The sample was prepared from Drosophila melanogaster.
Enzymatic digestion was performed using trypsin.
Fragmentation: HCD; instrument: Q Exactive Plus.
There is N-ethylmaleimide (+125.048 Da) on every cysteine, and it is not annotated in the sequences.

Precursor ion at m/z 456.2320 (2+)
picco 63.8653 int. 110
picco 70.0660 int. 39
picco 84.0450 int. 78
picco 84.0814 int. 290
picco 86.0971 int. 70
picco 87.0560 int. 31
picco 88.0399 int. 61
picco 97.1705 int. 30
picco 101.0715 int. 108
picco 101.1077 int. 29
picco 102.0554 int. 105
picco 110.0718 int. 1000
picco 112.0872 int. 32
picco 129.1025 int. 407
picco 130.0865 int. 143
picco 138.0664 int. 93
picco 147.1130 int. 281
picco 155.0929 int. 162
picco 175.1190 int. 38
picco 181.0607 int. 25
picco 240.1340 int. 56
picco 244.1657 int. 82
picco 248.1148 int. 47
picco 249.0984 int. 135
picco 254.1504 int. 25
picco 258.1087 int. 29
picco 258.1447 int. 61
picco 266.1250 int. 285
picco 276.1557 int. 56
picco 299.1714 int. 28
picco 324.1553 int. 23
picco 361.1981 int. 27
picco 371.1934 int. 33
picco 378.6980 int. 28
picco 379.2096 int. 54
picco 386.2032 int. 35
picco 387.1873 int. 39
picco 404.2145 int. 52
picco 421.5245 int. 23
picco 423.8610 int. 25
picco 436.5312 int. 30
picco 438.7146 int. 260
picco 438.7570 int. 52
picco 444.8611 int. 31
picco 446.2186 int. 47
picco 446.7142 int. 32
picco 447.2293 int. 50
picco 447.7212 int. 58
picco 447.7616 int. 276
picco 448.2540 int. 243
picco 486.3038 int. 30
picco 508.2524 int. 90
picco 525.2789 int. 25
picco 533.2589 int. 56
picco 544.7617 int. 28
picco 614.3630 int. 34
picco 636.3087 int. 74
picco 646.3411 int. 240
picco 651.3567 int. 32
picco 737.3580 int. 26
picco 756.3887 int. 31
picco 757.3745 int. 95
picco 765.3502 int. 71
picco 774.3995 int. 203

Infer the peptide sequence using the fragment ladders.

The precursor m/z of 456.2320 at charge 2+ translates to a neutral mass of 910.449 Da.

y-ion ladder, read starting at the C-terminus, from H2O plus a proton (19.018):
y1 147.1130: +128.0952 = K
y2 276.1557: +129.0427 = E
y3 404.2145: +128.0588 = Q
y4 533.2589: +129.0444 = E
y5 646.3411: +113.0822 = L/I
y6 774.3995: +128.0584 = Q
Delta (MH+ - last y): 137.06 = H

Take a proton (1.007) as the start and read the b series from the N-terminus:
b2 266.1250: +265.1177 = a mass that would fit H + Q
b3 379.2096: +113.0846 = L/I
b4 508.2524: +129.0428 = E
b5 636.3087: +128.0563 = Q
b6 765.3502: +129.0415 = E
End of the b ladder to MH+ - H2O: 128.10 = K

Peptide match HQLEQEK; calc. mass 910.451 Da. These steps cannot tell L from I.

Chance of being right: 99%
What each peak is: 147.1130 = y1 +K; 276.1557 = y2 +E; 404.2145 = y3 +Q; 533.2589 = y4 +E; 646.3411 = y5 +L; 774.3995 = y6 +Q; 266.1250 = b2 +HQ; 379.2096 = b3 +L; 508.2524 = b4 +E; 636.3087 = b5 +Q; 765.3502 = b6 +E; 129.1025 = y1-18; 130.0865 = y1-17; 258.1447 = y2-18; 386.2032 = y3-18; 387.1873 = y3-17; 756.3887 = y6-18; 757.3745 = y6-17; 378.6980 = y6-18^2; 248.1148 = b2-18; 249.0984 = b2-17; 361.1981 = b3-18; 737.3580 = a6; 447.2293 = p-18^2; 447.7212 = p-17^2; 258.1087 = internal EQ; 371.1934 = internal QLE; 84.0450 = immonium E-18; 84.0814 = immonium K-17; 86.0971 = immonium L/I; 101.0715 = immonium Q; 101.1077 = immonium K; 102.0554 = immonium E; 110.0718 = immonium H